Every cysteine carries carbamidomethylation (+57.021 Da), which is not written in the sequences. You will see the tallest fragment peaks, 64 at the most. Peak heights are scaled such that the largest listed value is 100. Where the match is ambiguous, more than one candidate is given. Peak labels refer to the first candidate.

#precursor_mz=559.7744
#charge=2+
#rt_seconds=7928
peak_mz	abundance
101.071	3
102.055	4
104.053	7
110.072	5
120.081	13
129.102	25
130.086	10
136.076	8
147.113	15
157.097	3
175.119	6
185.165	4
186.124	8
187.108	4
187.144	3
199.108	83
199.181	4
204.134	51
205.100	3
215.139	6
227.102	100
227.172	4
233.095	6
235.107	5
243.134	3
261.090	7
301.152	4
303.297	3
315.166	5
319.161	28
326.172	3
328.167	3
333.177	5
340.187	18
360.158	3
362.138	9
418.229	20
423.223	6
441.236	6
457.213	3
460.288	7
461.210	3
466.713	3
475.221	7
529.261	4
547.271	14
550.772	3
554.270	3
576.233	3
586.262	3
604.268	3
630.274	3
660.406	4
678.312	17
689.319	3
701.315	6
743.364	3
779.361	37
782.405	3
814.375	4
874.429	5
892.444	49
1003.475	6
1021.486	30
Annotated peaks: 147.11 y1 +K, 204.13 y2 +G, 319.16 y3 +D, 418.23 y4 +V, 547.27 y5 +E, 678.31 y6 +M, 779.36 y7 +T, 892.44 y8 +L, 1021.49 y9 +E, 227.10 b2 +PE, 340.19 b3 +L, 441.24 b4 +T, 701.32 b6 +ME, 129.10 y1-H2O, 130.09 y1-NH3, 186.12 y2-H2O, 187.11 y2-NH3, 301.15 y3-H2O, 529.26 y5-H2O, 874.43 y8-H2O, 1003.48 y9-H2O, 423.22 b4-H2O, 554.27 b5-H2O, 199.11 a2, 550.77 prec-H2O²⁺, 187.14 int(LT-CO), 205.10 int(TM-CO), 215.14 int(LT), 233.10 int(TM), 243.13 int(EL), 261.09 int(ME), 360.16 int(MEV), 362.14 int(TME), 475.22 int(ELTM), 102.06 Imm-E, 104.05 Imm-M
Suggested sequence: PELTMEVDGK
ID confidence: 0.99
Competing matches: n/a
Modified residues: none
Formula: C47H79N11O18S
Calculated monoisotopic mass: 1117.5325 Da
Cleavages seen: 9 of 9
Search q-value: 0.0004
Measured neutral mass: 1117.534 Da
Residues whose order the peaks leave open: none

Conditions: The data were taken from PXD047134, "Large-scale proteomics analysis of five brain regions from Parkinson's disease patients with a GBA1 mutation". Organism: Homo sapiens. Sample conditions: material: brain tissue; clinical group: idiopathic Parkinson's disease. Enzyme: trypsin. The spectra come from Q Exactive HF, and fragmentation was by HCD.